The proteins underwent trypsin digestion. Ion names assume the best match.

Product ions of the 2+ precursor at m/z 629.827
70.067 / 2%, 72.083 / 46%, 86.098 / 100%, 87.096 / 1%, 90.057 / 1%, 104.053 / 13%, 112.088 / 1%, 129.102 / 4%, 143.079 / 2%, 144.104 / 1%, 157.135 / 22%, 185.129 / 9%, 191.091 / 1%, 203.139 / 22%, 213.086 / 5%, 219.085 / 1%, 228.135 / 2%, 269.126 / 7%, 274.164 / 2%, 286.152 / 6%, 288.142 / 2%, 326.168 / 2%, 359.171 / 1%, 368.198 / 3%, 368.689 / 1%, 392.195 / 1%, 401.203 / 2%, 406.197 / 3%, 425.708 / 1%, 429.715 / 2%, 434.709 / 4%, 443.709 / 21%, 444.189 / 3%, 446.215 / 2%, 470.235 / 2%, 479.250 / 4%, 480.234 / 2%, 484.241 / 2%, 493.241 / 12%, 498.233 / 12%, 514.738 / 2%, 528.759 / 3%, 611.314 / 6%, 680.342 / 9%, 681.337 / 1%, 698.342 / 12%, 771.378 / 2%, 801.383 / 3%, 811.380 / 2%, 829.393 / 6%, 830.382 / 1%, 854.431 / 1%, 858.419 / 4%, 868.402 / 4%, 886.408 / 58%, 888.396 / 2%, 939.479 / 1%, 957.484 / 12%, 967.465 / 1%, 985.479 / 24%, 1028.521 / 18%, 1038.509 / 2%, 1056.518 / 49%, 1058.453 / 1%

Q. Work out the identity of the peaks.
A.
y1+ +A 90.057
y2+ +I 203.139
b2+ +ER 286.152
b4+ +PD 498.233
b5+ +L 611.314
b6+ +S 698.342
b7+ +M 829.393
b8+ +G 886.408
b8++ 443.709
b9+ +V 985.479
b9++ 493.241
b10+ +A 1056.518
b10++ 528.759
y2-H2O+ 185.129
b2-NH3+ 269.126
b6-H2O+ 680.342
b7-H2O+ 811.380
b7-H2O++ 406.197
b8-H2O+ 868.402
b8-H2O++ 434.709
b9-H2O+ 967.465
b9-H2O++ 484.241
b10-H2O+ 1038.509
a4+ 470.235
a7+ 801.383
a8+ 858.419
a9+ 957.484
a10+ 1028.521
int PD 213.086
int GVA 228.135
int MGV 288.142
int PDL 326.168
int MGVA 359.171
immonium P 70.067
immonium V 72.083
immonium L/I 86.098
immonium M 104.053
immonium R-NH3 112.088
b6-H2O+ 13C 681.337

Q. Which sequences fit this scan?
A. ERPDLSMGVAIA, 0.99

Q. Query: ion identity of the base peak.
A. m/z 86.098: immonium L/I, the immonium ion of leucine or isoleucine.

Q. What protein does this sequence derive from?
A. Uncharacterized protein LOC102654799 (LOC102654799, A0A7M7MWM1), residues 92 to 103.